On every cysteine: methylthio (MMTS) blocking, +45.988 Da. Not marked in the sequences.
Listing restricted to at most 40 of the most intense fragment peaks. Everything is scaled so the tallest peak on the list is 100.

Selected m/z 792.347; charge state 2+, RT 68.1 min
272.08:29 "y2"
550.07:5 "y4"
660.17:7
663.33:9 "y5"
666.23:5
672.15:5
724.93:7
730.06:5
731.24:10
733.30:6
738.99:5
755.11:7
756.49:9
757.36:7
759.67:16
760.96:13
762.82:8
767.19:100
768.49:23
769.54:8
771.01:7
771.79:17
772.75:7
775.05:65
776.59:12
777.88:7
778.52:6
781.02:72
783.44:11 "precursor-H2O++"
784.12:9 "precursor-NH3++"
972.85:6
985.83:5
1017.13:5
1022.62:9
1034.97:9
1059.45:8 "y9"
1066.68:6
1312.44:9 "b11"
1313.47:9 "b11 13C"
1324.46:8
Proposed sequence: IM[Oxidation]DCPADLIYDPR
Assignment confidence: probable
Elemental formula: C67H106N16O22S3
Intensity explained: 15%
Stretches of unproven order: I1-C4, P5-L8, Y10-D11, P12-R13

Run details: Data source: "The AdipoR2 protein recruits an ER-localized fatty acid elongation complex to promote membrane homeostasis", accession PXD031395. Organisms in this study: Caenorhabditis elegans and Homo sapiens. Sample details: material: whole worms; genotype: HA::PAQR-2 (endogenous tag); extract: anti-HA immunoprecipitate; method: Orbitrap Fusion, CID ion trap. enzyme=trypsin. The experiment used CID for fragmentation. Expect fragment mass errors of up to 0.5 m/z.